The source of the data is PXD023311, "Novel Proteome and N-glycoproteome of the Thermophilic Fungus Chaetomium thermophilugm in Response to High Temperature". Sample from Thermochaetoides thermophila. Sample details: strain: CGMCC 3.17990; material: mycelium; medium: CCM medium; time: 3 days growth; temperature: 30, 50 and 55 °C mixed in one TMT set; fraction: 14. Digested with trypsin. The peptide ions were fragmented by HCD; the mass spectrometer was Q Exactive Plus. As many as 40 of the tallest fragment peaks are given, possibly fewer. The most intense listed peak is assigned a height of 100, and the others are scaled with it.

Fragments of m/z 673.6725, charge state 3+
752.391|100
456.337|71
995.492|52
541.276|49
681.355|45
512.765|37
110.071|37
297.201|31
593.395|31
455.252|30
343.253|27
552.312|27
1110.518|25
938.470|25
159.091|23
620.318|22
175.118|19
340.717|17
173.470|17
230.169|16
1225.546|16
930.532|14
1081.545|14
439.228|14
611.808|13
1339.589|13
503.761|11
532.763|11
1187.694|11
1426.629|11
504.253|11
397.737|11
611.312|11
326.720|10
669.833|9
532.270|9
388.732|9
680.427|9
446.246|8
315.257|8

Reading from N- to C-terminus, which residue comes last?
Arginine [R].

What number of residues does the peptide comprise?
Residues: 15.

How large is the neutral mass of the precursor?
First m/z − 1.00728, then × 3: 2017.996 Da.

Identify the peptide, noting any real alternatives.
(tmt)-IIHSNDDGWAELYTR 99%

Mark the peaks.
immonium H (110.071) | immonium W (159.091) | y1 (175.118) | tag ion (230.169) | b3^2+ (297.201) | a1 (315.257) | b4^2+ (340.717) | b1 (343.253) | b5-H2O^2+ (388.732) | b5^2+ (397.737) | y3 (439.228) | b6-H2O^2+ (446.246) | b6^2+ (455.252) | b2 (456.337) | b7-H2O^2+ (503.761) | b7-NH3^2+ (504.253) | b7^2+ (512.765) | b8-H2O^2+ (532.270) | b8-NH3^2+ (532.763) | b8^2+ (541.276) | y4 (552.312) | b3 (593.395) | b10^2+ (669.833) | b4 (680.427) | y5 (681.355) | y6 (752.391) | y7 (938.470) | y8 (995.492) | b8 (1081.545) | y9 (1110.518) | y10 (1225.546) | y11 (1339.589) | y12 (1426.629)

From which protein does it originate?
Acid phosphatase-like protein (CTHT_0072020, G0SFT1, Chaetomium thermophilum), residues 420 to 434.